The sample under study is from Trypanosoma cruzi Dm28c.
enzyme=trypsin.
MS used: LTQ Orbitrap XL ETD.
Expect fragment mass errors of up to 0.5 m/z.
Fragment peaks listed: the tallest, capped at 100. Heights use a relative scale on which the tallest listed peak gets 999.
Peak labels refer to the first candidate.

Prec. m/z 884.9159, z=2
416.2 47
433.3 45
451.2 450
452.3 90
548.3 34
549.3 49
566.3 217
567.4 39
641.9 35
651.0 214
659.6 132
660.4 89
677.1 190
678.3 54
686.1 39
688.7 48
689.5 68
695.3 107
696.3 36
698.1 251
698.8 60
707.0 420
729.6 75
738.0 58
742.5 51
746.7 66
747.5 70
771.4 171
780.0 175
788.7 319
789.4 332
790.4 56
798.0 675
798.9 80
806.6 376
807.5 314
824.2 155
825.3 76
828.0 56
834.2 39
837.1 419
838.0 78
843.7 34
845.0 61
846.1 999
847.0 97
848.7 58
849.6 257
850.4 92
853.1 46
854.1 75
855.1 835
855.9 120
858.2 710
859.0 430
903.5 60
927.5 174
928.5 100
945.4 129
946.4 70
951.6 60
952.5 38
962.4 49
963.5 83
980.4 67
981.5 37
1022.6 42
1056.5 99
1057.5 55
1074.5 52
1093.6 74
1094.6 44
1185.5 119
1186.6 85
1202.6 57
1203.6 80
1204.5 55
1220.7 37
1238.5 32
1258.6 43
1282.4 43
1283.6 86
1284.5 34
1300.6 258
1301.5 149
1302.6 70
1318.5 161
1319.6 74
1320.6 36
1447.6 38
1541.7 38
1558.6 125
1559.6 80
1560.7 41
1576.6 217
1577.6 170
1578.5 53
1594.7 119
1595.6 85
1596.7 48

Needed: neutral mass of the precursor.
Taking the proton mass 1.00728 off the m/z and then multiplying by 2 gives 1767.817 Da.

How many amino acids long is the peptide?
Number of residues: 14.

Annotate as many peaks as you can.
798.0 [b13++] | 451.2 [y3] | 707.0 [y10++] | 789.4 [b7] | 1300.6 [b11-H2O] | 698.1 [y10-H2O++] | 1576.6 [b13-H2O] | 566.3 [y4] | 927.5 [b8-H2O] | 771.4 [b7-H2O] | 1318.5 [b11] | 1301.5 [b11-H2O 13C] | 945.4 [b8] | 1594.7 [b13] | 1185.5 [b10-H2O] | 695.3 [y5] | 928.5 [b8-H2O 13C] | 1056.5 [b9-H2O] | 452.3 [y3 13C] | 660.4 [b6] | 1595.6 [b13 13C] | 963.5 [y7-NH3] | 1203.6 [b10] | 1319.6 [b11 13C] | 946.4 [b8 13C] | 980.4 [y7] | 790.4 [b7 13C] | 1204.5 [b10 13C] | 1074.5 [b9] | 962.4 [y7-H2O] | 549.3 [y4-NH3] | 433.3 [y3-H2O] | 567.4 [y4 13C] | 1447.6 [b12-H2O] | 981.5 [y7 13C] | 696.3 [y5 13C] | 548.3 [y4-H2O] | 1238.5 [y9-H2O]

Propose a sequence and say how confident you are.
  GALDRFEREEDFER (confidence 0.99)